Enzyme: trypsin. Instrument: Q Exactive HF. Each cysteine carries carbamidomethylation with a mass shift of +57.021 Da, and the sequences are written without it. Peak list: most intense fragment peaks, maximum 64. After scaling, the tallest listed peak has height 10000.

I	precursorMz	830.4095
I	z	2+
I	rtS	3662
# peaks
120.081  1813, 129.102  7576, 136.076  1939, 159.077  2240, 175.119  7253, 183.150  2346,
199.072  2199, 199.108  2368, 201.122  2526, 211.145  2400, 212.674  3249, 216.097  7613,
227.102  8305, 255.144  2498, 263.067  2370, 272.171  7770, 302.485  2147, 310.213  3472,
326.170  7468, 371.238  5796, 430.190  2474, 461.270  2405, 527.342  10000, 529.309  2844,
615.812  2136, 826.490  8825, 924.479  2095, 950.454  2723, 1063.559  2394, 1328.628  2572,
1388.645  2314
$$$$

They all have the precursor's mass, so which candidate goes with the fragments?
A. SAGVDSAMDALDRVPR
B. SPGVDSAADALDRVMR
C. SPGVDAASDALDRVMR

(A)

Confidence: 0.99
Fragment assignments: 175.12 y1, 272.17 y2, 371.24 y3, 527.34 y4, 826.49 y7, 615.81 y11^2+, 159.08 b2, 216.10 b3, 430.19 b5, 1388.65 b14, 255.14 y2-NH3, 924.48 y8-NH3, 1328.63 y12-NH3